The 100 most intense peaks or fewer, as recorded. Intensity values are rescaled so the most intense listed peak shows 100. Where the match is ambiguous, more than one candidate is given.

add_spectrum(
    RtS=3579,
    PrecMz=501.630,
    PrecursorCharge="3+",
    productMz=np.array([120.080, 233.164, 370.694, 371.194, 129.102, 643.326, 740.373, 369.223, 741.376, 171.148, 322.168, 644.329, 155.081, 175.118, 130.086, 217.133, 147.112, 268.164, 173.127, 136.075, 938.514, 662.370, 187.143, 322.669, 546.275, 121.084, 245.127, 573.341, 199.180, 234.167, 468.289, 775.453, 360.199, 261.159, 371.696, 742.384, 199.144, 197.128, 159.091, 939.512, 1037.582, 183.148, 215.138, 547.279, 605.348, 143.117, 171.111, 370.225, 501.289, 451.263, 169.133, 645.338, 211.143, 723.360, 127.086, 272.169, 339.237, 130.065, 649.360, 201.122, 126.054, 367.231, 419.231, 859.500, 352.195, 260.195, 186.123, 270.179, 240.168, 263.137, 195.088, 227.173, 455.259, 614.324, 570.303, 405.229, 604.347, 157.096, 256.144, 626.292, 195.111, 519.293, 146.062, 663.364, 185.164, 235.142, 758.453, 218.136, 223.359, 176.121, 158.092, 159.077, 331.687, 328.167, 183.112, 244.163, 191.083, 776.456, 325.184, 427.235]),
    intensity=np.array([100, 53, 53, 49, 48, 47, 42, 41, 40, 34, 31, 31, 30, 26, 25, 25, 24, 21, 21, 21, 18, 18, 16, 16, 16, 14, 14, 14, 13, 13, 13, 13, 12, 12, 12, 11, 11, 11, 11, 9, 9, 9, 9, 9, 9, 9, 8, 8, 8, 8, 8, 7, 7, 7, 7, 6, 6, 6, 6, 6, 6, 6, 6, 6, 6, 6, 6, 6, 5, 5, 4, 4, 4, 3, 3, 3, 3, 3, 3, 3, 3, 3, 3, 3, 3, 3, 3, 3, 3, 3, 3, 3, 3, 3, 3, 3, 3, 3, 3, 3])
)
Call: VVPGIVYLGHVPPR
Probability: 0.99
Mods: none
Calculated monoisotopic mass: 1501.8769 Da
Explained intensity: 23%
Bond coverage: 11 of 13
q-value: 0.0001
Order taken from the database: G4-I5
Fragment matches: 175.118 y1, 272.169 y2, 369.223 y3, 468.289 y4, 605.348 y5, 662.370 y6, 331.687 y6²⁺, 775.453 y7, 938.514 y8, 1037.582 y9, 519.293 y9²⁺, 604.347 y11²⁺, 199.144 b2, 158.092 y1-NH3, 352.195 y3-NH3, 451.263 y4-NH3, 171.148 a2, 268.164 int PGI, 270.179 int GIV, 367.231 int VPGI, 136.075 immonium Y, 176.121 y1 13C, 370.225 y3 13C, 776.456 y7 13C, 939.512 y8 13C
Likely interfering peptide: IFPPWGQR, 2+, precursor 500.77. Ions: 261.159 b2, 360.199 y3, 455.259 b4, 546.275 y4, 643.326 y5

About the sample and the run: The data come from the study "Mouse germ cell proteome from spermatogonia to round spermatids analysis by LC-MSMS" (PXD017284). The sample was sourced from Mus musculus. The sample: material: male germ cells; fraction: fraction 5. Proteins were proteolysed with trypsin. Which instrument and fragmentation? Q Exactive HF and HCD.